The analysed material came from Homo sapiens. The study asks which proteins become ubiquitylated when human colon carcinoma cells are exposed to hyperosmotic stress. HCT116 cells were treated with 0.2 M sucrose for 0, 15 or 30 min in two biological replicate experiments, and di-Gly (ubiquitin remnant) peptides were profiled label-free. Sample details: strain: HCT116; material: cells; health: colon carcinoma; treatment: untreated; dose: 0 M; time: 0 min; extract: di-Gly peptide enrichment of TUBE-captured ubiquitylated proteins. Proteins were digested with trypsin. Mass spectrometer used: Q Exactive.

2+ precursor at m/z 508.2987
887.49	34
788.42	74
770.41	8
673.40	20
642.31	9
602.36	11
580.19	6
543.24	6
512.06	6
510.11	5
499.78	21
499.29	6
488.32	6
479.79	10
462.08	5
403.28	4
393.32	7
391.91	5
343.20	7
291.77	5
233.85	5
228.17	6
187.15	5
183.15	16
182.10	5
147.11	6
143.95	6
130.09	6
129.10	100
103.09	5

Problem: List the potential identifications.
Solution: {"KVDAGGK[GG]VK": "99%"}

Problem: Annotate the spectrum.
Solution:
mz,ion
147.11,y1
488.32,y3
602.36,y5
673.40,y6
788.42,y7
887.49,y8
228.17,b2
343.20,b3
770.41,b7
129.10,y1-H2O
130.09,y1-NH3
499.29,precursor-H2O++
499.78,precursor-NH3++